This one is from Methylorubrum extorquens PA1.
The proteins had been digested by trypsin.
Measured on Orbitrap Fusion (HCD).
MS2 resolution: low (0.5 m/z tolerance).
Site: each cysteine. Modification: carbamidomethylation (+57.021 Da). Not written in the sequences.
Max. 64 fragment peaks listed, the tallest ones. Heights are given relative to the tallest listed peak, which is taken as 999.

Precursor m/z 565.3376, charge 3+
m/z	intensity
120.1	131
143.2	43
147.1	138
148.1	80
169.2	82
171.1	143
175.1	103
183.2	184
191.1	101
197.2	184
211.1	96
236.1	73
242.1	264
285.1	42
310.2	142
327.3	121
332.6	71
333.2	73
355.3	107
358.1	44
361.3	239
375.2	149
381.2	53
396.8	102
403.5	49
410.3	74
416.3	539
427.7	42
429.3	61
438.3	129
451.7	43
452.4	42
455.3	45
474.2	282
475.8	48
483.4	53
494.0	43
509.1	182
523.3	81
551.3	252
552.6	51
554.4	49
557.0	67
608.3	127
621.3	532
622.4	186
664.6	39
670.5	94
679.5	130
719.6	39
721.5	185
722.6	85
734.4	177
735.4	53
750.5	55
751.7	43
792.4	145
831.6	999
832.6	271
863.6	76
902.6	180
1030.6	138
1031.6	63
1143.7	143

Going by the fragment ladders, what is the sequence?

The precursor's neutral mass is 1692.991 Da, given m/z 565.3376 and charge 3+.

y ladder, read from the C-terminal end, beginning with water plus a proton (19.018):
y1 175.1: +156.1 = R
y3 375.2: +200.1 = a gap that could be A + E, or L/I + S, or T + V
y4 474.2: +99.0 = V
y5 621.3: +147.1 = F
y6 734.4: +113.1 = L/I
y7 831.6: +97.2 = P
y8 902.6: +71.0 = A
y 1030.6: +128.0 = a gap that could be K/Q, or A + G
y 1143.7: +113.1 = L/I
Mass difference, last y ion to MH+: 550.3 = an unassigned stretch

b ladder as read from the N-terminus, with a proton (1.007) as the base:
b2 171.1: +170.1 = a gap that could be A + V, or G + L/I
b3 242.1: +71.0 = A
b4 355.3: +113.2 = L/I
b5 452.4: +97.1 = P
b6 551.3: +98.9 = V
b7 664.6: +113.3 = L/I
b8 721.5: +56.9 = G
b9 792.4: +70.9 = A
b10 863.6: +71.2 = A

Putting the steps together: [170.1]ALPVLGAAPLFV[200.1]R. This is not a full sequence. Any L could be I.

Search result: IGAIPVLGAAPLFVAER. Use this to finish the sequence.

- IG: calculated 170.106, observed 170.1
- AE: calculated 200.080, observed 200.1
Total: 1692.993 Da calculated, 1692.991 Da from the precursor.

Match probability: 0.99
Ion assignments: {"120.1": "imm F", "143.2": "a2", "171.1": "b2", "175.1": "y1", "242.1": "b3", "327.3": "a4", "355.3": "b4", "358.1": "y3-NH3", "361.3": "b8++", "375.2": "y3", "396.8": "b9++", "416.3": "y7++", "451.7": "y8++", "452.4": "b5", "474.2": "y4", "551.3": "b6", "621.3": "y5", "622.4": "y5 isotope", "664.6": "b7", "670.5": "y13++", "721.5": "b8", "722.6": "b8 isotope", "734.4": "y6", "735.4": "y6 isotope", "792.4": "b9", "831.6": "y7", "832.6": "y7 isotope", "863.6": "b10", "902.6": "y8", "1030.6": "y10", "1031.6": "y10 isotope", "1143.7": "y11"}